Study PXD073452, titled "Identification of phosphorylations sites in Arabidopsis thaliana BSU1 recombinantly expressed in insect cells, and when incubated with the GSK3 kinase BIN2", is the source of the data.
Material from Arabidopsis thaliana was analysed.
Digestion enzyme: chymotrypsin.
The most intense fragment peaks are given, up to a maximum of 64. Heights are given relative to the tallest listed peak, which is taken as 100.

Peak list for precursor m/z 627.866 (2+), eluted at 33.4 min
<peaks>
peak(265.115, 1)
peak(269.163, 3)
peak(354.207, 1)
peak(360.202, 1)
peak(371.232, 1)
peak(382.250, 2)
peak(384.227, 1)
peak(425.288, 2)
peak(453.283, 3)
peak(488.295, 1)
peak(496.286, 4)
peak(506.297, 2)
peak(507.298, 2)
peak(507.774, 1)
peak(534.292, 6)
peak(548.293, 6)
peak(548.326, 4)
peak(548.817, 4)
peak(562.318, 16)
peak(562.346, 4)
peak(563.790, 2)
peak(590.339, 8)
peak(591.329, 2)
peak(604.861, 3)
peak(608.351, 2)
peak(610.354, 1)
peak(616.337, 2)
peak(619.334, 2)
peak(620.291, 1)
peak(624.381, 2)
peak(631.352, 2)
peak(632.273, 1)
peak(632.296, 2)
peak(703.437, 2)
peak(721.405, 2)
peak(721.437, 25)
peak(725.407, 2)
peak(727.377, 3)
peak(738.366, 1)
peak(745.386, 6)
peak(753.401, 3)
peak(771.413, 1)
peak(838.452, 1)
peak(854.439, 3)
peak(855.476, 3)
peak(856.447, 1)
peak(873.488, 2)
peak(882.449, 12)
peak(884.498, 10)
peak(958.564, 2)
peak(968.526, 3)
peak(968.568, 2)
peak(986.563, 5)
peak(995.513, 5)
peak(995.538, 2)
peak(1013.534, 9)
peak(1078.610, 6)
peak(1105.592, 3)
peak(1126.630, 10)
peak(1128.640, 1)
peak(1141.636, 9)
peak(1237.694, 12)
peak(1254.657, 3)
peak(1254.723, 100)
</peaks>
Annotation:
269.163 y2 +HL
382.250 y3 +I
496.286 y4 +N
624.381 y5 +K
721.437 y6 +P
884.498 y7 +Y
1013.534 y8 +E
1126.630 y9 +I
371.232 b3 +KIE
534.292 b4 +Y
631.352 b5 +P
873.488 b7 +KN
986.563 b8 +I
562.318 b9^2 +H
995.538 y8-H2O
354.207 b3-NH3
855.476 b7-H2O
856.447 b7-NH3
968.568 b8-H2O
506.297 a4
1254.723 parent
453.283 internal-PKNI
590.339 internal-PKNIH
Best candidate: KIEYPKNIHL
Confidence in the match: 0.99
Not ruled out: none close
Matched intensity: 63%
Cleavages seen: 9 of 9
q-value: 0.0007
Observed mass: 1253.717 Da
Order taken from the database: none